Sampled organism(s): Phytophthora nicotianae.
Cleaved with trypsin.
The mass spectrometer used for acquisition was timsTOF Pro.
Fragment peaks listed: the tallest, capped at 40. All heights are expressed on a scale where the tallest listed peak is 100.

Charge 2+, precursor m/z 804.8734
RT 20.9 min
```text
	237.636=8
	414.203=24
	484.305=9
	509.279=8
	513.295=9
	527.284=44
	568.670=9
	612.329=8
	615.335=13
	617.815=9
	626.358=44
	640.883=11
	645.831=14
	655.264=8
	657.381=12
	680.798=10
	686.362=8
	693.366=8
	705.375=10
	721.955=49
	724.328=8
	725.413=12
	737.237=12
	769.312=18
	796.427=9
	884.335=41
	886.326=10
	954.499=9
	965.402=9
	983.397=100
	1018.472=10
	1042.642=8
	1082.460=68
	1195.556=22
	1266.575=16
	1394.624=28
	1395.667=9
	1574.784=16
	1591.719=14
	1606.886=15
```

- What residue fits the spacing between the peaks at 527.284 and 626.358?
  The two peaks differ by 99.074; this matches valine (V), residue mass 99.068.

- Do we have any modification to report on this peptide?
  Yes. On the peptide: oxidation on M13 and carbamidomethylation on C14.

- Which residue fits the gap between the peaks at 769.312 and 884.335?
  The distance between the peaks is 115.023, which fits the residue mass of aspartate (D), 115.027.

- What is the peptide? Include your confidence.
  1. DVQALVVDNGSGM(ox)C(cam)K: 99%

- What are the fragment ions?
  y9 (983.397) | y10 (1082.460) | b6 (626.358) | b5 (527.284) | y8 (884.335) | y13 (1394.624) | b4 (414.203) | y11 (1195.556) | y7 (769.312) | y12 (1266.575) | b7 (725.413) | y10-CH4SO (1018.472) | b9 (954.499) | y9-H2O (965.402) | y6 (655.264) | b5-H2O (509.279)

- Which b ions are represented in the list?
  b4, b5, b6, b7 and b9.